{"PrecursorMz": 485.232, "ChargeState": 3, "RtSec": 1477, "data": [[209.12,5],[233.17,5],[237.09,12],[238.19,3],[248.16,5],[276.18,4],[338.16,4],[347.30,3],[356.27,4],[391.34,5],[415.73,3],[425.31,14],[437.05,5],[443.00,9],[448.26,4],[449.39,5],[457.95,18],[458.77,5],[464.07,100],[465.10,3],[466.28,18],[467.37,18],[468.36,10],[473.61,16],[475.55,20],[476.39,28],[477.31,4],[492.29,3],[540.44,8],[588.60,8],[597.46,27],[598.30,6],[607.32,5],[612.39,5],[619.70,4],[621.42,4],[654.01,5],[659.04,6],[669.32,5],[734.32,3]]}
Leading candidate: M[Oxidation]LNTENKDSMVR
Chance of being right: 0.99
Explained intensity: 24%
Bonds covered: 7 of 11
Order not fixed by the main ion series: N6-K7, S9-R12
Assigned peaks: 233.17 = a2, 425.31 = y7^2, 476.39 = b4, 477.31 = b4 M+1, 492.29 = y4, 540.44 = y9^2, 597.46 = y10^2, 607.32 = y5, 654.01 = y11^2

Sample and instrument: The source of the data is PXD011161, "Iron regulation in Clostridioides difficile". Source organism: Clostridioides difficile 050-P50-2011. Conditions of this sample: material: cells (cytoplasmic proteome); genotype: wild type; treatment: high iron; dose: 15 µM iron; time: exponential growth phase; medium: Clostridium difficile minimal medium (CDMM). Protease for the digest: trypsin. Run on LTQ Orbitrap Elite, fragmented with CID. Fragment masses are of low resolution, good to about 0.5 m/z.